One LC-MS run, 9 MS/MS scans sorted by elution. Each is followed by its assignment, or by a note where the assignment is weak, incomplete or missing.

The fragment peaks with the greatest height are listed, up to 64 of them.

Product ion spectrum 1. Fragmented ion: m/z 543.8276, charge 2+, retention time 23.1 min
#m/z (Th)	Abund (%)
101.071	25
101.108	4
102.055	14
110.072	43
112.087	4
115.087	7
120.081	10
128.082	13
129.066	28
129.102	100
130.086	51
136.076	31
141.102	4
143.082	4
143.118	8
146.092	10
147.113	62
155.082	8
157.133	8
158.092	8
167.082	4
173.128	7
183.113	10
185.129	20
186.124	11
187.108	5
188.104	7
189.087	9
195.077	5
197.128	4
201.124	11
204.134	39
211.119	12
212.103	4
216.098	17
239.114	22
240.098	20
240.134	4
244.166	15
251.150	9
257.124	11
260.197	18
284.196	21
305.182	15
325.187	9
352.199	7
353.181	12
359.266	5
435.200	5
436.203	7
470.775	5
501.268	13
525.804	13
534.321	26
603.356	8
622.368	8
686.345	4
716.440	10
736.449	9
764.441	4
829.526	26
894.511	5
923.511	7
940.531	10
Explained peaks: a1 = 101.071 | imm K = 101.108 | imm R-NH3 = 112.087 | y1-H2O = 129.102 | y1-NH3 = 130.086 | y1 = 147.113 | y2-H2O = 186.124 | y2-NH3 = 187.108 | y2 = 204.134 | b2-H2O = 239.114 | b2-NH3 = 240.098 | b2 = 257.124 | y3 = 305.182 | b3-H2O = 352.199 | b3-NH3 = 353.181 | precursor-H2O++ = 534.321 | y6 = 603.356 | b5-NH3 = 622.368 | y7 = 716.440 | b7-NH3 = 764.441 | y8 = 829.526
Proposed peptide: QQLLRAATGK as its M+1 isotope (confident)
Modified residues: none

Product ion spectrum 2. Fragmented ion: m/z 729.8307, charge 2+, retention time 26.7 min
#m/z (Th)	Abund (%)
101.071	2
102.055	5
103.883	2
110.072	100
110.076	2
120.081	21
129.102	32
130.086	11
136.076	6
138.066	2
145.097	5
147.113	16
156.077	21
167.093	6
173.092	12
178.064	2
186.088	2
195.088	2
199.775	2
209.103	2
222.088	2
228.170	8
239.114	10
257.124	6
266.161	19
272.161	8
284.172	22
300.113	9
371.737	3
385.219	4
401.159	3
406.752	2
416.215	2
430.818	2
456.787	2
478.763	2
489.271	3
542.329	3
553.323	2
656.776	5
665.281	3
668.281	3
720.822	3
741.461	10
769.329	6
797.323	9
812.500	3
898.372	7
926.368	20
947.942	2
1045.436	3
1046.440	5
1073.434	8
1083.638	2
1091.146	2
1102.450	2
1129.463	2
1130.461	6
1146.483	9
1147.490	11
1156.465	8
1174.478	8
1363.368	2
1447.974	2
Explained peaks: imm E = 102.055 | imm H = 110.072 | imm F = 120.081 | y1-H2O = 129.102 | y1-NH3 = 130.086 | imm Y = 136.076 | y1 = 147.113 | int TH = 239.114 | y2-H2O = 266.161 | y2 = 284.172 | b2-NH3 = 300.113 | y3 = 385.219 | b3-NH3 = 401.159 | b5 = 668.281 | a6 = 769.329 | b6 = 797.323 | a7 = 898.372 | b7 = 926.368 | a8 = 1045.436 | a8 iso1 = 1046.440 | b8 = 1073.434 | a9 = 1146.483 | a9 iso1 = 1147.490 | b9-H2O = 1156.465 | b9 = 1174.478
Proposed peptide: C[Carbamidomethyl]RTSYEEFTHK as its M+1 isotope (confident)
Modified residues: carbamidomethylation on C1

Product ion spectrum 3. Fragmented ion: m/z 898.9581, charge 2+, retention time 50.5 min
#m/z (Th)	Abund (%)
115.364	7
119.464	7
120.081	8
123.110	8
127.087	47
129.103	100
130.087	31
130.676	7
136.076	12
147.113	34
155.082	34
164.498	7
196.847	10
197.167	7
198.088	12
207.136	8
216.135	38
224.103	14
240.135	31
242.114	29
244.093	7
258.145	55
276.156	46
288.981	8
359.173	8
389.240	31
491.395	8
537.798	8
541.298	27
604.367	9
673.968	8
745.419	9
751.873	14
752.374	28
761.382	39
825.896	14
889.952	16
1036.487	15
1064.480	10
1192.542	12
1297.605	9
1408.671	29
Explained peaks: a2 = 127.087 | y1-H2O = 129.103 | y1-NH3 = 130.087 | imm Y = 136.076 | y1 = 147.113 | b2 = 155.082 | int SK = 216.135 | b3-H2O = 224.103 | b3 = 242.114 | y2-H2O = 258.145 | y2 = 276.156 | y3 = 389.240 | y5 = 604.367 | b14-H2O++ = 751.873 | b14-NH3++ = 752.374 | a10 = 1036.487 | b10 = 1064.480 | b11 = 1192.542
Proposed peptide: GPSYGMSREVQSKIEK as its M+1 isotope (fairly confident)
Modified residues: none

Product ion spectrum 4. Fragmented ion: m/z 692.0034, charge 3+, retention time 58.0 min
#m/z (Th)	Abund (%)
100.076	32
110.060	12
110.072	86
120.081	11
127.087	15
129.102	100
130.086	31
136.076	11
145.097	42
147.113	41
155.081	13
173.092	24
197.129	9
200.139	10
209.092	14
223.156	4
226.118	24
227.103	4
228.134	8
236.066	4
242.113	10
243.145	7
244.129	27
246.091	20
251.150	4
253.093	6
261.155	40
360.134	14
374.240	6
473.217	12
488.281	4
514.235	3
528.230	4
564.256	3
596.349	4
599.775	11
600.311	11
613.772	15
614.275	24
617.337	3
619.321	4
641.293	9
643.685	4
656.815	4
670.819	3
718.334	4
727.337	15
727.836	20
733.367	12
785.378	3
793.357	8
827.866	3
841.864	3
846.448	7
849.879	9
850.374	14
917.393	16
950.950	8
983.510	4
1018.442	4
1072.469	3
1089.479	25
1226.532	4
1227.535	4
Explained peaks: imm H = 110.072 | y1-H2O = 129.102 | y1-NH3 = 130.086 | a2 = 145.097 | y1 = 147.113 | b2-H2O = 155.081 | b2 = 173.092 | int IN-CO = 200.139 | int HI-CO = 223.156 | int IN = 228.134 | b3-H2O = 242.113 | y2-H2O = 243.145 | y2-NH3 = 244.129 | int NM = 246.091 | int HI = 251.150 | int DH = 253.093 | y2 = 261.155 | int NMN = 360.134 | y3 = 374.240 | int INMN = 473.217 | y4 = 488.281 | b11++ = 613.772 | b11++ iso1 = 614.275 | y5 = 619.321 | b13-H2O++ = 718.334 | b13++ = 727.337 | b13++ iso1 = 727.836 | y6 = 733.367 | y7 = 846.448 | b15++ = 849.879 | b15++ iso1 = 850.374 | y8 = 983.510 | b10 = 1089.479 | b11 = 1226.532 | b11 iso1 = 1227.535
Proposed peptide: ATSDDSRQLDHINMNINK as its M+2 isotope (confident)
Modified residues: none

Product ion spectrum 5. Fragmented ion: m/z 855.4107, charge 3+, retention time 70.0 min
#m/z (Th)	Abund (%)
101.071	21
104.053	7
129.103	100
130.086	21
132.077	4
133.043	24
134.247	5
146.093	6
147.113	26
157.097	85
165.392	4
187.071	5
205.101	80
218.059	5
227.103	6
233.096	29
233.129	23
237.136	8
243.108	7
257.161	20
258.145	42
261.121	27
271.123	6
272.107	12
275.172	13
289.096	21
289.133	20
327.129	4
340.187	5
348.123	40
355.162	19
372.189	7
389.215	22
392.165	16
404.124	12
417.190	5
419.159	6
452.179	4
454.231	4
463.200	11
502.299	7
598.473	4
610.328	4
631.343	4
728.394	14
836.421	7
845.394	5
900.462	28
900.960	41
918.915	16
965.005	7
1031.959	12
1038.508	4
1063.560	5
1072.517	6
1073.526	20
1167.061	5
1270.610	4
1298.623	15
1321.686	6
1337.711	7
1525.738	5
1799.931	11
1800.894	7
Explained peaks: imm Q = 101.071 | imm M = 104.053 | y1-H2O = 129.103 | y1-NH3 = 130.086 | imm C(cam) = 133.043 | y1 = 147.113 | int DA = 187.071 | a2 = 205.101 | int GC[Carbamidomethyl] = 218.059 | int PE = 227.103 | b2 = 233.096 | int NQ = 243.108 | y2-H2O = 257.161 | y2-NH3 = 258.145 | y2 = 275.172 | int AGC[Carbamidomethyl] = 289.096 | int C[Carbamidomethyl]K = 289.133 | int PEL = 340.187 | b3 = 348.123 | y3-NH3 = 372.189 | y3 = 389.215 | int PYM = 392.165 | int DAGC[Carbamidomethyl] = 404.124 | int AGC[Carbamidomethyl]K = 417.190 | b4 = 419.159 | int PELN = 454.231 | int PYMA = 463.200 | y4 = 502.299 | y5 = 631.343 | y6 = 728.394 | y15++ = 900.960 | b16++ = 918.915 | y16++ = 965.005 | b18++ = 1031.959 | y18++ = 1073.526 | y11-NH3 = 1321.686 | y15 = 1800.894
Proposed peptide: TMDAGC[Carbamidomethyl]KPYMAPERIN[Deamidated]PELNQK (fairly confident)
Modified residues: carbamidomethylation on C6 and deamidation on N16

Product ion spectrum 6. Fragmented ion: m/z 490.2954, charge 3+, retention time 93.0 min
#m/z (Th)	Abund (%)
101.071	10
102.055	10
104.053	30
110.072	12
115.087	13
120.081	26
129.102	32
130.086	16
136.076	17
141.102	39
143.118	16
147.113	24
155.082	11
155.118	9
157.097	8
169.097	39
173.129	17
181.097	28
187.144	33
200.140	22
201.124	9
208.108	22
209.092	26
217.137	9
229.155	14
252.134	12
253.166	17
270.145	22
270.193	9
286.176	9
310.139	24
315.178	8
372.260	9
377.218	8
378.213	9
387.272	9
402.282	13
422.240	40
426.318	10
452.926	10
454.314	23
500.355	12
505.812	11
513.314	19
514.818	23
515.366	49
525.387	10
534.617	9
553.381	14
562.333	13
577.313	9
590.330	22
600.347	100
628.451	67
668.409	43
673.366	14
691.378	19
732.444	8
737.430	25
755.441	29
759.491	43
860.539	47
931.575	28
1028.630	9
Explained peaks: a1 = 101.071 | imm M = 104.053 | y1-H2O = 129.102 | y1-NH3 = 130.086 | y1 = 147.113 | b2-H2O = 208.108 | b2-NH3 = 209.092 | y2-NH3 = 229.155 | int PAT-H2O = 252.134 | int PAT = 270.145 | b3-NH3 = 310.139 | y3 = 402.282 | b4-H2O = 422.240 | y9-H2O++ = 505.812 | y9++ = 514.818 | y4 = 515.366 | b6-H2O = 590.330 | y5 = 628.451 | b7-H2O = 691.378 | y6 = 759.491 | y7 = 860.539 | y8 = 931.575 | y9 = 1028.630
Proposed peptide: QPTLPATMLIRVK as its M+1 isotope (confident)
Modified residues: none

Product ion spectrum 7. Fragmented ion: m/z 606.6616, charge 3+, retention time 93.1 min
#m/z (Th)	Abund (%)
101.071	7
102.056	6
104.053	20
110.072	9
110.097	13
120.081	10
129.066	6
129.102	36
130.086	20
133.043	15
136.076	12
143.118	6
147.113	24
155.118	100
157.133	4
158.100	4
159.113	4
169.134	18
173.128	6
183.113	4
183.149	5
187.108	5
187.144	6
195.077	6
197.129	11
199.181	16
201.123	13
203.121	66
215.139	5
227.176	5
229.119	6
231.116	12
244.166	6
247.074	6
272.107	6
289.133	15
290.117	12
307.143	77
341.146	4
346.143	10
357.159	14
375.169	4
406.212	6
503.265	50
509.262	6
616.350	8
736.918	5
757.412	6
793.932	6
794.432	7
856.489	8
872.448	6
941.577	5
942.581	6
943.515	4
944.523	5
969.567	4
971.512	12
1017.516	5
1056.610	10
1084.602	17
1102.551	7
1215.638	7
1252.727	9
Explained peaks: imm E = 102.056 | imm M = 104.053 | y1-H2O = 129.102 | y1-NH3 = 130.086 | imm C(cam) = 133.043 | y1 = 147.113 | a2 = 203.121 | b2 = 231.116 | y2-H2O = 289.133 | y2-NH3 = 290.117 | y2 = 307.143 | b3 = 346.143 | int PVC[Carbamidomethyl] = 357.159 | y3 = 406.212 | y4 = 503.265 | y5 = 616.350 | y14++ = 793.932 | y14++ iso1 = 794.432 | b10 = 1102.551
Proposed peptide: VMDLEARTVSVLPVC[Carbamidomethyl]K as its M+1 isotope (confident)
Modified residues: carbamidomethylation on C15

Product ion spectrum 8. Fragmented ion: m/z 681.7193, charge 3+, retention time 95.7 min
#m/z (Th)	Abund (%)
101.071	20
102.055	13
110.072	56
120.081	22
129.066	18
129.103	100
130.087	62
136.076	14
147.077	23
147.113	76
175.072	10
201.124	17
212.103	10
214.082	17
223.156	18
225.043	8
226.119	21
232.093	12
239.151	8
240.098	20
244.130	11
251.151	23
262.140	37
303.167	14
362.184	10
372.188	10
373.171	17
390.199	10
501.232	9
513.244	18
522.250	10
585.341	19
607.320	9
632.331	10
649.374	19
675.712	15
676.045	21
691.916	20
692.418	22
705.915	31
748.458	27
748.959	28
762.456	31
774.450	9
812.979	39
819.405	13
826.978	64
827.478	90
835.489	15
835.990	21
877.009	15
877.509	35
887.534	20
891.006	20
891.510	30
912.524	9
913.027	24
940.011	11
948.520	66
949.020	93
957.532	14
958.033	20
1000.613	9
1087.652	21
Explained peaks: imm Q = 101.071 | imm E = 102.055 | y1-H2O = 129.103 | y1-NH3 = 130.087 | a2 = 147.077 | y1 = 147.113 | b2 = 175.072 | b3-H2O = 214.082 | b3 = 232.093 | y2-H2O = 244.130 | y2 = 262.140 | y3-H2O = 372.188 | y3-NH3 = 373.171 | y3 = 390.199 | y4-H2O = 501.232 | b11++ = 585.341 | y5 = 632.331 | b12++ = 649.374 | precursor-NH3+++ = 675.712 | precursor-NH3+++ iso1 = 676.045 | b13++ = 705.915 | b14++ = 762.456 | b15++ = 826.978 | b15++ iso1 = 827.478 | b16++ = 891.006 | b16++ iso1 = 891.510 | b17-NH3++ = 940.011 | b17++ = 948.520 | b17++ iso1 = 949.020
Proposed peptide: SSGVVRLNTVRQIIEQDK as its M+1 isotope (confident)
Modified residues: none

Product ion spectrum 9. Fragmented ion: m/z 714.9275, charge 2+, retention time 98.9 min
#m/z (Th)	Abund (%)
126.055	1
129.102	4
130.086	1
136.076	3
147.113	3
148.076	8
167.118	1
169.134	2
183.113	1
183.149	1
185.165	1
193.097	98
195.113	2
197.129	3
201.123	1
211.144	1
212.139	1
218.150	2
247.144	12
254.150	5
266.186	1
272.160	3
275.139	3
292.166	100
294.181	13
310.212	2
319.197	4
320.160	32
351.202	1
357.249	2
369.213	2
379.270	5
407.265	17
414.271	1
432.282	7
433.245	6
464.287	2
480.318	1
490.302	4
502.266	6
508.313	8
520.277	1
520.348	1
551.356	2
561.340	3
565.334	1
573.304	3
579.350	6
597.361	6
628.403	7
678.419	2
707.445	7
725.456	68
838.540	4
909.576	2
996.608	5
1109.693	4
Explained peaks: y1-H2O = 129.102 | y1-NH3 = 130.086 | imm Y = 136.076 | y1 = 147.113 | int PP-CO = 167.118 | int PV-CO = 169.134 | int IP-CO = 183.149 | a1 = 193.097 | int PP = 195.113 | int PV = 197.129 | y2-NH3 = 201.123 | int IP = 211.144 | y2 = 218.150 | int ISA-H2O = 254.150 | int ISA = 272.160 | a2 = 292.166 | int PPV = 294.181 | int PVL = 310.212 | y3 = 319.197 | b2 = 320.160 | int SAIP = 369.213 | int IPPV = 407.265 | y4-H2O = 414.271 | y4 = 432.282 | b3 = 433.245 | b4-H2O = 502.266 | int PPVLT = 508.313 | b4 = 520.277 | b5-H2O = 573.304 | int PPVLTA = 579.350 | y6 = 628.403 | y7-H2O = 707.445 | y7 = 725.456 | y8 = 838.540 | y9 = 909.576 | y10 = 996.608 | y11 = 1109.693
Proposed peptide: [Carbamidomethyl]-YVISAIPPVLTAK (leaning)

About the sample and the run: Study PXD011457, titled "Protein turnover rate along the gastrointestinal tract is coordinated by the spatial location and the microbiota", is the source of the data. The origin of the sample is Mus musculus. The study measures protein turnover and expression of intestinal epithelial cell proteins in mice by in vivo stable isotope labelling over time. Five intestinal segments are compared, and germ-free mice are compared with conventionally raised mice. The sample: fraction: SAX fraction pH 11. Proteolytic enzyme: trypsin. Fragmented by HCD.